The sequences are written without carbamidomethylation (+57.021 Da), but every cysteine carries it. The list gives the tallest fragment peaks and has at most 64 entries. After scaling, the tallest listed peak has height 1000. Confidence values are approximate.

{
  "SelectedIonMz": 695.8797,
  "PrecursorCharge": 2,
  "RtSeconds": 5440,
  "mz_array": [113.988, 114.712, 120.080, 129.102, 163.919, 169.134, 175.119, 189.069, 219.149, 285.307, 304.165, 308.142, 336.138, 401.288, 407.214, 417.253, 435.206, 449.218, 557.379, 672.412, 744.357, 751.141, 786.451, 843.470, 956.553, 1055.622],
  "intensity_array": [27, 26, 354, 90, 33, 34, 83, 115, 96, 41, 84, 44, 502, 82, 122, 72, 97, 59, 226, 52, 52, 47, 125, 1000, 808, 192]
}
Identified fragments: y1 at 175.119, y3 at 401.288, y5 at 557.379, y6 at 672.412, y7 at 786.451, y8 at 843.470, y9 at 956.553, y10 at 1055.622, b2 at 189.069, b3 at 336.138, b4 at 435.206, a3 at 308.142, a4 at 407.214, internal GFV at 304.165, internal GFVL at 417.253, immonium F at 120.080
Likeliest peptide: MGFVLGNDGVLLR (confidence 99%)
Modifications: none
Elemental formula: C62H103N17O17S
Monoisotopic mass: 1389.7439 Da
Precursor error: +0.7 ppm
Bonds covered: 9 of 12
From protein: Photosynthesis system II assembly factor Ycf48/Hcf136-like domain-containing protein (KIW84_074030, A0A9D4ZY36)
Residues the ladder does not order: M1-G2, G9-V10

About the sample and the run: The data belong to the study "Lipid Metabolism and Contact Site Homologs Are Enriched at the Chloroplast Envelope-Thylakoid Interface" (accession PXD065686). The biological material was derived from Lathyrus oleraceus. Proteins were cut into peptides with trypsin. Data were collected on Orbitrap Eclipse.